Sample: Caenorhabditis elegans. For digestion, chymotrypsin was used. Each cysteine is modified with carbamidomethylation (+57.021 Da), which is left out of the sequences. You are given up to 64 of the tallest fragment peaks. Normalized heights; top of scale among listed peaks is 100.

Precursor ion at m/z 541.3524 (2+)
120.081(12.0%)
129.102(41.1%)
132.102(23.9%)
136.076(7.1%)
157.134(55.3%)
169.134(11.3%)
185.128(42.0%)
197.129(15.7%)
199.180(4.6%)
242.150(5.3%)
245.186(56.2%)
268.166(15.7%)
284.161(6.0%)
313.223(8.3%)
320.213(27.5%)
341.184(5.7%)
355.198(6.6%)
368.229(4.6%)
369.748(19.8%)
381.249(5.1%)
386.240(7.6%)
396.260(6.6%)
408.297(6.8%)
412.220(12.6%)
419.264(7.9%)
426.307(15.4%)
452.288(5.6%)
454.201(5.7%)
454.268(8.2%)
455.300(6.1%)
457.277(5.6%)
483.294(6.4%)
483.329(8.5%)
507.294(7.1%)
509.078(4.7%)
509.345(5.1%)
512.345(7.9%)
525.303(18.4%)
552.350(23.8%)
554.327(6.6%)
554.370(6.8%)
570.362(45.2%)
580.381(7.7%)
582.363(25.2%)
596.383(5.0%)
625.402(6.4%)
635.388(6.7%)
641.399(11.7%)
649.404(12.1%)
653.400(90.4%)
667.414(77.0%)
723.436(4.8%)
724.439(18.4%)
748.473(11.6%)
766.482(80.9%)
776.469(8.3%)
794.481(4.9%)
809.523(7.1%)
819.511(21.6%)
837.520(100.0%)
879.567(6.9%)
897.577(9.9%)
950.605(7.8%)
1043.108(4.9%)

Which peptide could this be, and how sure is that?
ALKIGSPVALL
Reliability: confident

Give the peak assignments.
132.102 is y1, 157.134 is a2, 169.134 is int(PV-CO), 185.128 is b2, 197.129 is int(PV), 245.186 is y2, 268.166 is int(PVA), 284.161 is int(SPV), 313.223 is b3, 341.184 is int(GSPV), 355.198 is int(IGSP), 381.249 is int(PVAL), 386.240 is int(KIGS), 408.297 is b4-H2O, 419.264 is b9++, 426.307 is b4, 483.329 is b5, 512.345 is y5, 552.350 is b6-H2O, 570.362 is b6, 649.404 is b7-H2O, 667.414 is b7, 748.473 is b8-H2O, 766.482 is b8, 809.523 is a9, 819.511 is b9-H2O, 837.520 is b9, 879.567 is y9-H2O, 897.577 is y9, 950.605 is b10

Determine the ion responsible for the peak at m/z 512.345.
The m/z 512.345 peak is y5, meaning the last 5 residues (PVALL), charge 1+.

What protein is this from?
CHK kinase-like domain-containing protein (CELE_F49C12.7, Q27GQ6), residues 106 to 116.

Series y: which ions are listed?
y1, y2, y5 and y9.

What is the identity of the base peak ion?
The ion at m/z 837.520 is b9, corresponding to the first 9 residues (ALKIGSPVA), charge 1+.